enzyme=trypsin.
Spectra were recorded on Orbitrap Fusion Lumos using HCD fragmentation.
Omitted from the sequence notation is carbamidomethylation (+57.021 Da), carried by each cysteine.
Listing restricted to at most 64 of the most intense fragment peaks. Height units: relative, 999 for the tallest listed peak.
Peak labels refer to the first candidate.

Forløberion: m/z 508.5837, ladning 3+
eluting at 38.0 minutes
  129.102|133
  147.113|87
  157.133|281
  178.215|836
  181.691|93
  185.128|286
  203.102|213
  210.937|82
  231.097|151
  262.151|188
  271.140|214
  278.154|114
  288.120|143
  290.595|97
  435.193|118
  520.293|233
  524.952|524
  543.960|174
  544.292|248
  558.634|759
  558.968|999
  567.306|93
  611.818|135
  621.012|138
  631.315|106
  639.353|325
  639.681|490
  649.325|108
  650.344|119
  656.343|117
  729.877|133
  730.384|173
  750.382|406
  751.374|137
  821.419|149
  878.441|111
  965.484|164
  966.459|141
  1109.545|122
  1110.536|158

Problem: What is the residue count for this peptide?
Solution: The peptide has 14 residues.

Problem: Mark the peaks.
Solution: 147.113 = y1 | 278.154 = y2 | 520.293 = y3 | 750.382 = y5 | 821.419 = y6 | 878.441 = y7 | 965.484 = y8 | 185.128 = b2 | 129.102 = y1-H2O | 157.133 = a2 | 288.120 = internal TEG

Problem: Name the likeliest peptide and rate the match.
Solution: LATEGSSGATEK(+114.04)MK
Confidence in the match: very high

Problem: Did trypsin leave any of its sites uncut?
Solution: No missed sites.

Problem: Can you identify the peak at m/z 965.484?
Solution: The peak at m/z 965.484 is y8: the last 8 residues (SGATEKMK), charge 1+.